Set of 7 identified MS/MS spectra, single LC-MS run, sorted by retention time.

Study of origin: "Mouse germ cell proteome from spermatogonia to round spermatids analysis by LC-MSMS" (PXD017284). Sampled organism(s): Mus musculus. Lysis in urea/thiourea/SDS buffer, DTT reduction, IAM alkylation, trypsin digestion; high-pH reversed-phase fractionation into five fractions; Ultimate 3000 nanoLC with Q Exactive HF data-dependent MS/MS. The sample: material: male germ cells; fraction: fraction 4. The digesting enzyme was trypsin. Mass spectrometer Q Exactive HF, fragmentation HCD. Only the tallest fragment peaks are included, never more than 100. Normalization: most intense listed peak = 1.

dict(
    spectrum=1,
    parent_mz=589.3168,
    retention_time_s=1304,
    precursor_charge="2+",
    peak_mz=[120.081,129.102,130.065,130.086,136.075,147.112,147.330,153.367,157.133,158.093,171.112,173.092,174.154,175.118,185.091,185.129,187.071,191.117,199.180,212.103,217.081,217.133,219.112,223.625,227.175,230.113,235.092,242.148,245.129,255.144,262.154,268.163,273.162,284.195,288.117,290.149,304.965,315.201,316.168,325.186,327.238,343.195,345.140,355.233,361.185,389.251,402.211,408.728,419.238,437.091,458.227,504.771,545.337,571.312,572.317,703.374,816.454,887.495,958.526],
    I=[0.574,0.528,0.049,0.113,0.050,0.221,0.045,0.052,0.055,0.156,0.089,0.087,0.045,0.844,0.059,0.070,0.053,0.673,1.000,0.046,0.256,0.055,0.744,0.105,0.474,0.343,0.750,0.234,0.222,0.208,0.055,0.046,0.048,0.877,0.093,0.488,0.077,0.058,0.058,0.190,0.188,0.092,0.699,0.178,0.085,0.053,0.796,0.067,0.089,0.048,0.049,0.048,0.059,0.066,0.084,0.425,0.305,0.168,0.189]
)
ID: AFAAIGEQNKK with an M+1 precursor (prob. 90%)
Peaks accounted for: 120.08 [immonium F]; 129.10 [y1-H2O]; 130.09 [y1-NH3]; 147.11 [y1]; 191.12 [a2]; 219.11 [b2]; 242.15 [internal-AIG]; 262.15 [a3]; 290.15 [b3]; 361.19 [b4]; 389.25 [y3]; 408.73 [y7^2]; 703.37 [y6]; 816.45 [y7]; 887.50 [y8]; 958.53 [y9]

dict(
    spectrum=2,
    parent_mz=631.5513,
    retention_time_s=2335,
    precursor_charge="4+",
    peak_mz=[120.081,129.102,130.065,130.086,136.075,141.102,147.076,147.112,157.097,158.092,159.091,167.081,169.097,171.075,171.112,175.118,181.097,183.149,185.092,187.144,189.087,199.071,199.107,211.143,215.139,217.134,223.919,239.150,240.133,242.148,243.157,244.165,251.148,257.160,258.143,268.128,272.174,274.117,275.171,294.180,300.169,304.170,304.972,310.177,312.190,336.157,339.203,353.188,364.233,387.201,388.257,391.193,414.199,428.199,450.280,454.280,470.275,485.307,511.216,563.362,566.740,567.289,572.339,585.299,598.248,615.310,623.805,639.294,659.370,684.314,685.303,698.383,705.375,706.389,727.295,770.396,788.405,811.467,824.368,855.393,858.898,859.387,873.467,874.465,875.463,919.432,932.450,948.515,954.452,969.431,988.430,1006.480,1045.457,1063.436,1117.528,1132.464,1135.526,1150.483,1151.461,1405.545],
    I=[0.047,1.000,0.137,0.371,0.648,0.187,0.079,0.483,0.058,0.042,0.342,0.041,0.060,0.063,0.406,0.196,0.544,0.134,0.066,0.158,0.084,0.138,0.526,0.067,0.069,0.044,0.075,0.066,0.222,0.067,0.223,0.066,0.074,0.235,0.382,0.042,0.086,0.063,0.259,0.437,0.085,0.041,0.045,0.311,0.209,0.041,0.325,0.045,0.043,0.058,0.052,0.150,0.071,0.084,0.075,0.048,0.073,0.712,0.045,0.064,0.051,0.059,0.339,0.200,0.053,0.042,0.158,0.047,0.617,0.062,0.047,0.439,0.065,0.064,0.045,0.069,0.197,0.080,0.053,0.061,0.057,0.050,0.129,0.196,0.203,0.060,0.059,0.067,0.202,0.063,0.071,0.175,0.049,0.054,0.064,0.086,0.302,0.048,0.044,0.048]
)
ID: PTLWSPSTQHHGSSSGSESSPLQK with an M+1 precursor (prob. 99%)
Peaks accounted for: 129.10 [y1-H2O]; 130.09 [y1-NH3]; 147.11 [y1]; 157.10 [internal-SP-CO]; 159.09 [immonium W]; 167.08 [internal-SP-H2O]; 171.08 [internal-ST-H2O]; 171.11 [a2]; 181.10 [b2-H2O]; 183.15 [internal-PL-CO]; 185.09 [internal-SP]; 187.14 [internal-TL-CO]; 189.09 [internal-ST]; 199.11 [b2]; 211.14 [internal-PL]; 215.14 [internal-TL]; 242.15 [internal-LQ]; 243.16 [y4^2]; 257.16 [y2-H2O]; 258.14 [y2-NH3]; 272.17 [internal-LW-CO]; 274.12 [internal-WS]; 275.17 [y2]; 294.18 [b3-H2O]; 300.17 [internal-LW]; 312.19 [b3]; 339.20 [internal-PLQ]; 387.20 [internal-LWS]; 388.26 [y3]; 414.20 [internal-PSTQ]; 485.31 [y4]; 567.29 [b5-H2O]; 572.34 [y5]; 585.30 [b5]; 659.37 [y6]; 770.40 [y7-H2O]; 788.41 [y7]; 824.37 [b16^2]; 858.90 [b17-H2O^2]; 859.39 [b17-NH3^2]; 1117.53 [b10-H2O]

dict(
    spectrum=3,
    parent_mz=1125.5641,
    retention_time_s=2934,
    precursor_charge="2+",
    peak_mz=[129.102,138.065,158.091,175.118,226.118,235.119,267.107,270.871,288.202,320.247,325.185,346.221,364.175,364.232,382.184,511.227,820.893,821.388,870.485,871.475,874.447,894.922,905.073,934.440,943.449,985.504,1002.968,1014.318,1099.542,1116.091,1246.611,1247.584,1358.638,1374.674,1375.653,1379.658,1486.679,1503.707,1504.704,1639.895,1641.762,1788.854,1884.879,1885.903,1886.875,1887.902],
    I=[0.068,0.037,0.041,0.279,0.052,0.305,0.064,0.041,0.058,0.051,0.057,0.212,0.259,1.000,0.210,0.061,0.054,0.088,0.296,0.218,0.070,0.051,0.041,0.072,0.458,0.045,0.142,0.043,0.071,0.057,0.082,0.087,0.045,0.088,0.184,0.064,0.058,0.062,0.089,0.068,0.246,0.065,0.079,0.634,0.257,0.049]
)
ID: LLHPFHEQ[+0.9840]FNDSSGTHILR with an M+1 precursor (prob. 85%) or anything else (prob. 15%)
Peaks accounted for: 158.09 [y1-NH3]; 175.12 [y1]; 235.12 [internal-HP]; 267.11 [internal-HE]; 288.20 [y2]; 346.22 [b3-H2O]; 364.23 [b3]; 511.23 [internal-PFHE]; 821.39 [y14^2]; 870.49 [y8]; 874.45 [b7]; 894.92 [y15^2]; 934.44 [y16-H2O^2]; 943.45 [y16^2]; 985.50 [y9]; 1002.97 [y17-H2O^2]; 1099.54 [y10]; 1246.61 [y11]; 1247.58 [b10-NH3]; 1358.64 [y12-NH3]; 1375.65 [y12]; 1379.66 [b11]; 1486.68 [y13-H2O]; 1504.70 [y13]; 1641.76 [y14]; 1788.85 [y15]; 1885.90 [y16]

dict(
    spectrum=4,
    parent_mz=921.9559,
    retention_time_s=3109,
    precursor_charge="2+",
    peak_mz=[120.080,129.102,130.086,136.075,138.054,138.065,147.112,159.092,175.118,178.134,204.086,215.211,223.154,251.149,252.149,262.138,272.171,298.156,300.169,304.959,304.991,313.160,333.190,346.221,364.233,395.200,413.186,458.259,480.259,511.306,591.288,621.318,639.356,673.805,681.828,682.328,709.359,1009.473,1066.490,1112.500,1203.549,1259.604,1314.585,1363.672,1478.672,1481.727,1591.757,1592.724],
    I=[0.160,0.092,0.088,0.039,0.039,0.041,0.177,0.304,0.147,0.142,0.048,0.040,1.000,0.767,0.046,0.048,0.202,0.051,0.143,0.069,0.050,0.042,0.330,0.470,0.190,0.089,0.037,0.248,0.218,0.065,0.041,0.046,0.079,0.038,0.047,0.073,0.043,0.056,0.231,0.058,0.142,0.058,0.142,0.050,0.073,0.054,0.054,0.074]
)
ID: HILFQHGGQDTQFWK with an M+1 precursor (prob. 99%)
Peaks accounted for: 120.08 [immonium F]; 129.10 [y1-H2O]; 130.09 [y1-NH3]; 147.11 [y1]; 159.09 [immonium W]; 223.15 [a2]; 251.15 [b2]; 333.19 [y2]; 346.22 [b3-H2O]; 364.23 [b3]; 480.26 [y3]; 511.31 [b4]; 591.29 [y4-NH3]; 639.36 [b5]; 681.83 [b12^2]; 682.33 [b12^2 iso1]; 709.36 [y5]; 1009.47 [y8]; 1066.49 [y9]; 1203.55 [y10]; 1314.59 [y11-NH3]; 1478.67 [y12]; 1591.76 [y13]

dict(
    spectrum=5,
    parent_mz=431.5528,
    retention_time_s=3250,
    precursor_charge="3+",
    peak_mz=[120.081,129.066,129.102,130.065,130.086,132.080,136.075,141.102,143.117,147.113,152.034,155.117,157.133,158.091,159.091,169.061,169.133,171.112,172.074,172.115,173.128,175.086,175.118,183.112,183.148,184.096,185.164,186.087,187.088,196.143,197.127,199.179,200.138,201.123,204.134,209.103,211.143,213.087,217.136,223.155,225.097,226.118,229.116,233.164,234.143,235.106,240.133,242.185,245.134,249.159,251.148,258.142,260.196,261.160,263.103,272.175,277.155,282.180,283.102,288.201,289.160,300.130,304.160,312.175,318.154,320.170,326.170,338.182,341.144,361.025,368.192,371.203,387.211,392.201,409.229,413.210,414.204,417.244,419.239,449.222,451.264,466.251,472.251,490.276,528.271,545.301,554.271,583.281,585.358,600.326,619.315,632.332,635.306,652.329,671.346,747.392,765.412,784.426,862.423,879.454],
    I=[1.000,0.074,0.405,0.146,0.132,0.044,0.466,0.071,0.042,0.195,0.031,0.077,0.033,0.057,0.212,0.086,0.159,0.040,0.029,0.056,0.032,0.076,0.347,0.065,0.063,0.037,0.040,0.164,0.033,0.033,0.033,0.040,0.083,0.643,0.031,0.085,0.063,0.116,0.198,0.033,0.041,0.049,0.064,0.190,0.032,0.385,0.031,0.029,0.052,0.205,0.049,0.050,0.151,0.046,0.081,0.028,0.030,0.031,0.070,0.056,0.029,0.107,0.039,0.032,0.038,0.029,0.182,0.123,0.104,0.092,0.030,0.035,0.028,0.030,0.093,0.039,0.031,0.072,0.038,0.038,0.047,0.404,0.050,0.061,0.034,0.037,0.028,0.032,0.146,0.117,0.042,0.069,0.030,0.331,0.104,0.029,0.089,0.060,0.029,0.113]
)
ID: N[+0.9840]LGQNLWGPHR (prob. 95%)
Peaks accounted for: 158.09 [y1-NH3]; 159.09 [immonium W]; 175.12 [y1]; 201.12 [a2]; 229.12 [b2]; 258.14 [a3]; 300.13 [internal-GQN]; 312.18 [y2]; 318.15 [y5-NH3^2]; 392.20 [y3-NH3]; 409.23 [y3]; 413.21 [internal-LGQN]; 449.22 [y4-NH3]; 466.25 [y4]; 635.31 [y5-NH3]; 652.33 [y5]; 765.41 [y6]; 862.42 [y7-NH3]; 879.45 [y7]

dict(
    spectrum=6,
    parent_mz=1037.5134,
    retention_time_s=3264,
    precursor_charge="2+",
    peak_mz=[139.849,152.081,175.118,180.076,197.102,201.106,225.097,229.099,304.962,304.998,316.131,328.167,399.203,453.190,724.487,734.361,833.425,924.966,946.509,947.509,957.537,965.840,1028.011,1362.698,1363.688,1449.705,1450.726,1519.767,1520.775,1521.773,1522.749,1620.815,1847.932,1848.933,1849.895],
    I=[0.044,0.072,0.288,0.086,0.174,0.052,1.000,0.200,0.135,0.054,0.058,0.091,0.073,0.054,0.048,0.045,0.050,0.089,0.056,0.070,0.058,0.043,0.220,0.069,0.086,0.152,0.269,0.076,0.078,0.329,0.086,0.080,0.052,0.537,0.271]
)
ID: HSPMVASSTLDIVMANKDR with an M+2 precursor (prob. 90%)
Peaks accounted for: 175.12 [y1]; 197.10 [a2]; 201.11 [internal-PM-CO]; 225.10 [b2]; 229.10 [internal-PM]; 316.13 [internal-SPM]; 328.17 [internal-PMV]; 399.20 [internal-PMVA]; 453.19 [b4]; 734.36 [y6]; 833.43 [y7]; 946.51 [y8]; 947.51 [y8 iso1]; 1362.70 [y12]; 1520.78 [y14]; 1521.77 [y14 iso1]; 1522.75 [b15-H2O]; 1847.93 [y17]; 1848.93 [y17 iso1]

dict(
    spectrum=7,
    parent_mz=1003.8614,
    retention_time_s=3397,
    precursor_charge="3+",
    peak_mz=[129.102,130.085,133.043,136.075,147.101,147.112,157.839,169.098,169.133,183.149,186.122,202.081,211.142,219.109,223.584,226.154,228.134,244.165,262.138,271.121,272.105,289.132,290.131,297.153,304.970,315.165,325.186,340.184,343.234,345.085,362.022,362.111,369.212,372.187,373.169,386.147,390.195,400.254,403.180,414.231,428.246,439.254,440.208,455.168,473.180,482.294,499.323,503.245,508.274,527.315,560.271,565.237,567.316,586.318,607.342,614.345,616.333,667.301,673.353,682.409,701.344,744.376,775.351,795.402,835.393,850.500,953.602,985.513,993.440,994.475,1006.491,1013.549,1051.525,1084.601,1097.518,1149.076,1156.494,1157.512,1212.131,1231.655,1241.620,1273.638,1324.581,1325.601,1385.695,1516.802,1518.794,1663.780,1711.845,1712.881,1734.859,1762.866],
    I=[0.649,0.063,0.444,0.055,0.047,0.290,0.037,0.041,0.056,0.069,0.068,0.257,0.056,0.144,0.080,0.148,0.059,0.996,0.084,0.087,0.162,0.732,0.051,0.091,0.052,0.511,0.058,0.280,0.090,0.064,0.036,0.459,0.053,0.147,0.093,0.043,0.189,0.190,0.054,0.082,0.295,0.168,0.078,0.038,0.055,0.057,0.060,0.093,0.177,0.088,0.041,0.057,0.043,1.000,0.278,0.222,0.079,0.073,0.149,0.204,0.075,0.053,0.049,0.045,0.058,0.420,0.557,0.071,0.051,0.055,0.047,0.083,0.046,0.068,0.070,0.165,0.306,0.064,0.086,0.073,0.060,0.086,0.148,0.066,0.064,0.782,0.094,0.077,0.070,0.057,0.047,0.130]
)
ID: LSNLVGKPSENHPLHNSGLLSLDPVQDK with an M+1 precursor (prob. 90%)
Peaks accounted for: 129.10 [y1-H2O]; 130.09 [y1-NH3]; 147.11 [y1]; 262.14 [y2]; 297.15 [b3-H2O]; 315.17 [b3]; 325.19 [internal-PVQ]; 372.19 [y3-H2O]; 373.17 [y3-NH3]; 390.20 [y3]; 400.25 [a4]; 414.23 [internal-SNLV]; 428.25 [b4]; 499.32 [a5]; 527.32 [b5]; 565.24 [internal-PSENH]; 567.32 [b6-NH3]; 586.32 [y5]; 701.34 [y6]; 1149.08 [y21^2]; 1212.13 [b23^2]; 1241.62 [y23^2]